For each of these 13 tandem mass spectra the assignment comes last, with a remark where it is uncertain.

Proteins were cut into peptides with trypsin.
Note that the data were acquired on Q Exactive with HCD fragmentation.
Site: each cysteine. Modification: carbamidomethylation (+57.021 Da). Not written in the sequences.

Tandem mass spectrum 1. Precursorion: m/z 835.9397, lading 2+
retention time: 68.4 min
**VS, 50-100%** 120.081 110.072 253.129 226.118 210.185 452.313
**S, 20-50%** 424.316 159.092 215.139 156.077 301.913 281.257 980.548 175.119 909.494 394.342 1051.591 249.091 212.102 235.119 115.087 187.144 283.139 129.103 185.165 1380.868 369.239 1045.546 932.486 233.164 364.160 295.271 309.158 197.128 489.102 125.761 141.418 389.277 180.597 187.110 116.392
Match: unassigned

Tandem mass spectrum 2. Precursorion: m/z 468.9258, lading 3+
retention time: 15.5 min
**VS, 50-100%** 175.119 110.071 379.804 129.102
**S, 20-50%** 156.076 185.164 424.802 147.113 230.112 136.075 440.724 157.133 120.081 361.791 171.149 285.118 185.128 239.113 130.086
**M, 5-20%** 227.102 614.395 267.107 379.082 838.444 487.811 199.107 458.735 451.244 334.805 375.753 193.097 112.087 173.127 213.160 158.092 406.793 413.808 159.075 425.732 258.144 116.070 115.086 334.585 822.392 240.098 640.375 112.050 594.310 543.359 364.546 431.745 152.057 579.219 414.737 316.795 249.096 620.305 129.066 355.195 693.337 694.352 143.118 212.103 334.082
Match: no reliable match

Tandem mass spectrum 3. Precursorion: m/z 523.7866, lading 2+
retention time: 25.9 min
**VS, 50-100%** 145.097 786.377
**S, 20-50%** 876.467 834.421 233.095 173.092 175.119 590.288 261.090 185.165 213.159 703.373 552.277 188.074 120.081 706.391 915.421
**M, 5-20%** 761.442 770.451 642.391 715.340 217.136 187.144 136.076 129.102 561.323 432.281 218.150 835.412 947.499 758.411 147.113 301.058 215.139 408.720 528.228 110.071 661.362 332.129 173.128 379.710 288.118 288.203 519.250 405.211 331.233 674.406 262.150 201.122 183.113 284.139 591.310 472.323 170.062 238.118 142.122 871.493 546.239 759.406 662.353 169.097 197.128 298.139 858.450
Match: VLMIASQER 95%
Modified residues: none
Theoretical neutral mass: 1045.5590 Da
Share of listed intensity explained: 16%
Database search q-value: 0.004
Order taken from the database: S6-E8
Assigned peaks: 175.119 [y1], 185.165 [a2], 213.159 [b2], 519.250 [y4], 590.288 [y5], 703.373 [y6], 947.499 [y8]

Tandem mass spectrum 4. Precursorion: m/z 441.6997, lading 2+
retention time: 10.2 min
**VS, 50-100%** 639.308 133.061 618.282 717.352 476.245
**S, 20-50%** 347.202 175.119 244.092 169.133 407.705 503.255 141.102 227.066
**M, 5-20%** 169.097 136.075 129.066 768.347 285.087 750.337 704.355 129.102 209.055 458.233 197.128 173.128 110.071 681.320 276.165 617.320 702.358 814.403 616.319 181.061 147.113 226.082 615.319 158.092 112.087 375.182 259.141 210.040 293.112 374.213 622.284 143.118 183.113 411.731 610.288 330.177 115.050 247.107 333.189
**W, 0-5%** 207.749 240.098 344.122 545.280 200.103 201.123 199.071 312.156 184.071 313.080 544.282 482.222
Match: DQYEATR 95%
Modified residues: none
Theoretical neutral mass: 881.3879 Da
Share of listed intensity explained: 39%
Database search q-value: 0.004
Order taken from the database: D1-Q2
Assigned peaks: 112.087 [imm R-NH3], 136.075 [imm Y], 158.092 [y1-NH3], 175.119 [y1], 226.082 [b2-H2O], 227.066 [b2-NH3], 244.092 [b2], 259.141 [y2-NH3], 276.165 [y2], 330.177 [y3-NH3], 347.202 [y3], 375.182 [y6-H2O^2+], 458.233 [y4-H2O], 476.245 [y4], 622.284 [y5-NH3], 639.308 [y5], 750.337 [y6-NH3]

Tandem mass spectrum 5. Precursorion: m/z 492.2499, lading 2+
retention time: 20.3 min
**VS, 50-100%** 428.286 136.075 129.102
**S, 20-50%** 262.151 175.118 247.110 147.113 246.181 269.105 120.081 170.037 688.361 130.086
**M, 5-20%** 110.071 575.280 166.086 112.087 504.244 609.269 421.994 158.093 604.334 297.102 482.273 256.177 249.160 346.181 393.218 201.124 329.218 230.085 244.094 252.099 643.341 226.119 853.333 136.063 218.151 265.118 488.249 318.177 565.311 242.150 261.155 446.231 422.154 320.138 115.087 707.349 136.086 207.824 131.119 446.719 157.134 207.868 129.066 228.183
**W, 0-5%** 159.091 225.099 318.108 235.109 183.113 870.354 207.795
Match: not identified

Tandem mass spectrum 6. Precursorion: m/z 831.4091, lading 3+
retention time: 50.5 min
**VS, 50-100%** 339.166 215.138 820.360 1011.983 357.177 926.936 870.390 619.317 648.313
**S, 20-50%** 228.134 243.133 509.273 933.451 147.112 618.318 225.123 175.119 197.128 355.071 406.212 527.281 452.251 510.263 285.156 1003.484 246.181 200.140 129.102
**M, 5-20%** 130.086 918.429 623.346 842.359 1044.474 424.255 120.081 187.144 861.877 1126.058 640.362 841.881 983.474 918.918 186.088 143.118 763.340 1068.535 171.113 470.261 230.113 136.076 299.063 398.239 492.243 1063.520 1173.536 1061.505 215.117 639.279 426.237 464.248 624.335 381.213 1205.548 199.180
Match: none found

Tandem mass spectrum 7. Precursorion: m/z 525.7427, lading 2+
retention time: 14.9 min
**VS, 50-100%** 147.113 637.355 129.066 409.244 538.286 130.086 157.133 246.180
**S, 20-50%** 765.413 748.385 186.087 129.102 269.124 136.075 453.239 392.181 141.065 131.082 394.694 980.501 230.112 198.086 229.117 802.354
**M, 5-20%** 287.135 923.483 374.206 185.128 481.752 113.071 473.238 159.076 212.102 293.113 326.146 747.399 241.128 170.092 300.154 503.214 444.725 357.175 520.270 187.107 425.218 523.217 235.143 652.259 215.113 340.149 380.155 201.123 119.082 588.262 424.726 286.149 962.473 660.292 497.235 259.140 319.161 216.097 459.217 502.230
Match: ALDVEGM(ox)GDK 85%
Modified residues: oxidation on M7
Theoretical neutral mass: 1049.4699 Da
Share of listed intensity explained: 23%
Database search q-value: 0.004
Order taken from the database: A1-L2, G6-M7, G8-D9
Assigned peaks: 129.102 [y1-H2O], 130.086 [y1-NH3], 147.113 [y1], 157.133 [a2], 185.128 [b2], 300.154 [b3], 319.161 [y3], 459.217 [y5-CH4SO], 523.217 [y5], 588.262 [y6-CH4SO], 652.259 [y6], 802.354 [y8-CH4SO]

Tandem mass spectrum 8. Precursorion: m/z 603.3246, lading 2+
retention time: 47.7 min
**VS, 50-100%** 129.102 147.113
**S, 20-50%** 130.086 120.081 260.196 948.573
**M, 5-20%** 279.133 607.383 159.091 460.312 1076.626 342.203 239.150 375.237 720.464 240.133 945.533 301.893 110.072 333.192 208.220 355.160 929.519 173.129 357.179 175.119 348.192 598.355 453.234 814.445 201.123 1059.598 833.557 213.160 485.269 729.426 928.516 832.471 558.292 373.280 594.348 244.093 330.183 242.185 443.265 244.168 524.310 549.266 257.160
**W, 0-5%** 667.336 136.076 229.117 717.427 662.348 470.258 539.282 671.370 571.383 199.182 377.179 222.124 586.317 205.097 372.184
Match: LSTEILTDWK 80%
Assigned peaks: 129.102 [y1-H2O], 130.086 [y1-NH3], 147.113 [y1], 159.091 [imm W], 173.129 [a2], 201.123 [b2], 333.192 [y2], 549.266 [y4], 662.348 [y5]

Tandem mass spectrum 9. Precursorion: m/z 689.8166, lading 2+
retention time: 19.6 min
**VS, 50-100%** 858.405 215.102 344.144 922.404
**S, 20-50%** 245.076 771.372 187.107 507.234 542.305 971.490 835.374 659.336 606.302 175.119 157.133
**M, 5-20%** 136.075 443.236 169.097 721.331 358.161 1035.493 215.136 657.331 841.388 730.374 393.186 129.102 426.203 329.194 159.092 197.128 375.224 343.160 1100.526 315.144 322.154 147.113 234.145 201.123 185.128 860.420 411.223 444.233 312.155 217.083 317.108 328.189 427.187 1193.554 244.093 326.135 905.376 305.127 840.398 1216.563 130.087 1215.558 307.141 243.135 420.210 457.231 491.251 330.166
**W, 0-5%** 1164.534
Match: no reliable match

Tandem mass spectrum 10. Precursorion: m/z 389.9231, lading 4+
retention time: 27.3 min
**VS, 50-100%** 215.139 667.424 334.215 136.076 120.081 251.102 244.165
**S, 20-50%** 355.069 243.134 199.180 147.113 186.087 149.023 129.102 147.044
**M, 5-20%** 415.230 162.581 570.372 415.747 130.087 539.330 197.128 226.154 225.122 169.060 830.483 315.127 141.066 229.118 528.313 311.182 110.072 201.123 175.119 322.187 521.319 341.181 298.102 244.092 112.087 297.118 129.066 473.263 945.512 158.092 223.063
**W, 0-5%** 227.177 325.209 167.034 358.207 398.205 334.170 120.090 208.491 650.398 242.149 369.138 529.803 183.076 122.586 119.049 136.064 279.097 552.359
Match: none found

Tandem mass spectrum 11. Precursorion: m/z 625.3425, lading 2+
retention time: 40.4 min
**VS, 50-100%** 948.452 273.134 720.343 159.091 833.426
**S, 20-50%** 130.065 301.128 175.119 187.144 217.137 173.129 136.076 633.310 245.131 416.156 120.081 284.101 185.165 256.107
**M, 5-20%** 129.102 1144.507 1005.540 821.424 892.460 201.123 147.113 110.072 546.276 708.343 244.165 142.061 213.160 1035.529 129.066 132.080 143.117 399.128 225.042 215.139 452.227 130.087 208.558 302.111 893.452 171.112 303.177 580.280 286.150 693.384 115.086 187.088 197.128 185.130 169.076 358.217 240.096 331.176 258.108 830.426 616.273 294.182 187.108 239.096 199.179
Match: MLLALQQGYGR 95%
Modified residues: none
Theoretical neutral mass: 1248.6649 Da
Share of listed intensity explained: 17%
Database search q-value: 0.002
Order taken from the database: M1-L2, G8-G10
Assigned peaks: 136.076 [imm Y], 175.119 [y1], 217.137 [a2], 245.131 [b2], 358.217 [b3], 452.227 [y4], 580.280 [y5], 708.343 [y6], 821.424 [y7], 892.460 [y8], 1005.540 [y9]

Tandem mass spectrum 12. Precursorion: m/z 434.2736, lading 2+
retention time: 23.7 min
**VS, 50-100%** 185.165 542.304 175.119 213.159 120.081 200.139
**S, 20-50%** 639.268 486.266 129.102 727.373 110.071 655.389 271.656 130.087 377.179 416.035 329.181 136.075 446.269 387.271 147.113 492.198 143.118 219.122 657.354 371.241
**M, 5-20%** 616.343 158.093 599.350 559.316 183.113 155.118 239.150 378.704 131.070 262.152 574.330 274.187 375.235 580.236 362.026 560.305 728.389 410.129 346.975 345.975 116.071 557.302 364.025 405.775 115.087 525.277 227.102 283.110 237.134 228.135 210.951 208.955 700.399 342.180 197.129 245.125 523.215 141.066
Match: VILPQAAR 40%
Assigned peaks: 158.093 [y1-NH3], 175.119 [y1], 185.165 [a2], 213.159 [b2], 271.656 [y5^2+], 525.277 [y5-NH3], 542.304 [y5], 655.389 [y6]

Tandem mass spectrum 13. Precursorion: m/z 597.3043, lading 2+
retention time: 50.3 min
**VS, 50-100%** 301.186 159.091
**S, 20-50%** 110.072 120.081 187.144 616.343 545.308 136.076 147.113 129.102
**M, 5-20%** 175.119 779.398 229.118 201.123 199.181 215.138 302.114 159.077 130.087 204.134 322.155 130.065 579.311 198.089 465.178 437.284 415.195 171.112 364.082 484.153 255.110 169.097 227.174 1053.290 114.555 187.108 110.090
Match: IDWYAPFPGK 99%
Modified residues: none
Theoretical neutral mass: 1192.5917 Da
Share of listed intensity explained: 63%
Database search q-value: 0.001
Order taken from the database: I1-D2, P6-F7
Assigned peaks: 120.081 [imm F], 129.102 [y1-H2O], 130.087 [y1-NH3], 136.076 [imm Y], 147.113 [y1], 159.091 [imm W], 169.097 [internal AP], 187.108 [y2-NH3], 201.123 [a2], 204.134 [y2], 229.118 [b2], 301.186 [y3], 302.114 [internal DW], 415.195 [b3], 465.178 [internal DWY], 545.308 [y5], 616.343 [y6]